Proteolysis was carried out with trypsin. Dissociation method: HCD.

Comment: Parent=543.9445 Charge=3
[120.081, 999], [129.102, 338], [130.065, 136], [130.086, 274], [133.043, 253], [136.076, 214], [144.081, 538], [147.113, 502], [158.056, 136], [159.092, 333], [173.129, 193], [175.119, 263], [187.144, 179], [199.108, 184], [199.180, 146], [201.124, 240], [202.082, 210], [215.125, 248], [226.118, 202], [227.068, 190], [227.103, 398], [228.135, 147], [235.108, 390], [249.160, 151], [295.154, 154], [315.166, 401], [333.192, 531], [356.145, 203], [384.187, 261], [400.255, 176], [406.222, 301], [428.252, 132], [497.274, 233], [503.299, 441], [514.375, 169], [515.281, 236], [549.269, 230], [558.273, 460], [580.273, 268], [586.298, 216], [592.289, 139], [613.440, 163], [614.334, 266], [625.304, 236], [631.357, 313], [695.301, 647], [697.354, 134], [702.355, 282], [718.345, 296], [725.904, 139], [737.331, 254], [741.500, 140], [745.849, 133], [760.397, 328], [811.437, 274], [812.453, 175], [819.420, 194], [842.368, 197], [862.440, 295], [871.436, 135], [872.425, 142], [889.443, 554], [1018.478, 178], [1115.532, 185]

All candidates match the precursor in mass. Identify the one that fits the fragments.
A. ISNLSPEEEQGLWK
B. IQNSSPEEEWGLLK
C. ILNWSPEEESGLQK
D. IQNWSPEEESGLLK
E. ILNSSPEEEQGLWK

Answer: A (ISNLSPEEEQGLWK). Ion types: b and y; matched: 13 for A, 2 for B, 2 for C, 2 for D and 11 for E.

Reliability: 99%
Fragment ions: [(147.11, "y1"), (333.19, "y2"), (503.30, "y4"), (631.36, "y5"), (760.40, "y6"), (889.44, "y7"), (1018.48, "y8"), (1115.53, "y9"), (558.27, "y9++"), (201.12, "b2"), (315.17, "b3"), (428.25, "b4"), (515.28, "b5"), (129.10, "y1-H2O"), (130.09, "y1-NH3"), (215.13, "y3-NH3++"), (614.33, "y5-NH3"), (871.44, "y7-H2O"), (872.43, "y7-NH3"), (549.27, "y9-H2O++"), (497.27, "b5-H2O"), (173.13, "a2"), (400.26, "a4"), (356.15, "internal PEE"), (159.09, "immonium W")]